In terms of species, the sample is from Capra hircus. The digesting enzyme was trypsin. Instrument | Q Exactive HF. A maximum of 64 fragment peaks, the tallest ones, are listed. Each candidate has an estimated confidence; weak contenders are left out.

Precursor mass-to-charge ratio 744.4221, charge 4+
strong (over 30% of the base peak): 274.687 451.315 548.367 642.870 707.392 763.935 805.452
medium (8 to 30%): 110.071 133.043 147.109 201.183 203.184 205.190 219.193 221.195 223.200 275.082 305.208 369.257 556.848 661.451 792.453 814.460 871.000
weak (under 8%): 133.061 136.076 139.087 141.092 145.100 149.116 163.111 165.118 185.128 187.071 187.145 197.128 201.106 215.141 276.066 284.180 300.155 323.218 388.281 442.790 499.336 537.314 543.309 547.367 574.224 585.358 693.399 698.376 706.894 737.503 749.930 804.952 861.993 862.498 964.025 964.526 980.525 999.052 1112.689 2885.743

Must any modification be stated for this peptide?
Yes. To be listed: an iTRAQ 8-plex tag on the N-terminus, an iTRAQ 8-plex tag on K1, carbamidomethylation on C13 and an iTRAQ 8-plex tag on K18.

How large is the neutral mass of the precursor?
Result 2973.659 Da; calc: (m/z − 1.00728) × 4.

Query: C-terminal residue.
Lysine [K].

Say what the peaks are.
451.315 [y1] | 548.367 [y2] | 274.687 [y2^2] | 661.451 [y3] | 737.503 [b1] | 369.257 [b1^2] | 442.790 [b2^2] | 499.336 [b3^2] | 1112.689 [b4] | 556.848 [b4^2] | 585.358 [b5^2] | 642.870 [b6^2] | 707.392 [b7^2] | 763.935 [b8^2] | 814.460 [b9^2] | 871.000 [b10^2] | 964.025 [b12^2] | 698.376 [b7-18^2] | 805.452 [b9-18^2] | 861.993 [b10-18^2] | 862.498 [b10-17^2] | 185.128 [internal-LA] | 187.071 [internal-AD] | 300.155 [internal-LAD] | 133.043 [imm C(cam)] | 305.208 [intact tag] | 964.526 [b12^2 iso1]

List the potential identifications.
[iTRAQ8plex]-K[iTRAQ8plex]FLDGDELTLADC[Carbamidomethyl]NLLPK[iTRAQ8plex]
Probability: 99%
Other contenders: n/a